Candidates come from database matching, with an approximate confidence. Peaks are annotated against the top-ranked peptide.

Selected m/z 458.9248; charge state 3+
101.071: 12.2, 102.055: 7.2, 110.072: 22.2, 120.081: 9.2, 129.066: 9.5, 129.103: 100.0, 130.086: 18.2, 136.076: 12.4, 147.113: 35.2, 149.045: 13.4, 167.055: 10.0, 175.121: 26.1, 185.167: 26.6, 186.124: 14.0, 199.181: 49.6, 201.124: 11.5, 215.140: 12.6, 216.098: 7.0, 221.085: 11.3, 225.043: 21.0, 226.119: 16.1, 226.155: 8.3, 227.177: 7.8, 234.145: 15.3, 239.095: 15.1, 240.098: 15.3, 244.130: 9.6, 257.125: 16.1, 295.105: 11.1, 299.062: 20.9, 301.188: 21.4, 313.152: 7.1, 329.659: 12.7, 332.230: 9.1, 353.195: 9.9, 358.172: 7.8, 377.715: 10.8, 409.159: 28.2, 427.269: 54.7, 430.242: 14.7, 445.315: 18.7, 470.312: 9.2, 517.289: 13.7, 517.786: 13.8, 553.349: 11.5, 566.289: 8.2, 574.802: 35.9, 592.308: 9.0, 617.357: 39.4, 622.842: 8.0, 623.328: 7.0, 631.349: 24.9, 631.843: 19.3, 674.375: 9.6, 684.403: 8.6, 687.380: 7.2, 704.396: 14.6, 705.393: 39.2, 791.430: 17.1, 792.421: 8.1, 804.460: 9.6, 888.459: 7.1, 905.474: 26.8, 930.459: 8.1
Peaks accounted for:
| m/z | ion |
|---|---|
| 147.113 | y1 +K |
| 332.230 | y3 +GK |
| 445.315 | y4 +I |
| 704.396 | y7 +SGD |
| 791.430 | y8 +S |
| 905.474 | y9 +N |
| 517.289 | y10(2+) +K |
| 574.802 | y11(2+) +D |
| 631.349 | y12(2+) +L |
| 227.177 | b2 +LL |
| 930.459 | b9 |
| 129.103 | y1-H2O |
| 130.086 | y1-NH3 |
| 566.289 | y11-NH3(2+) |
| 199.181 | a2 |
| 358.172 | int(DKN) |
ID: LLDKNSSGDIGKK
How sure: very high, 99%
Elemental formula: C58H103N17O21; Monoisotopic mass: 1373.7514 Da; Precursor error: +0.8 ppm; Intensity explained: 35%; Cleavages seen: 9 of 12; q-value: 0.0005; Residues whose order the peaks leave open: S7-D9, G11-K12

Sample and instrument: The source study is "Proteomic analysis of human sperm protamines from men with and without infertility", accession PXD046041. Material from Homo sapiens was analysed. Digestion protease: trypsin. The measurements were made on Orbitrap Fusion Lumos.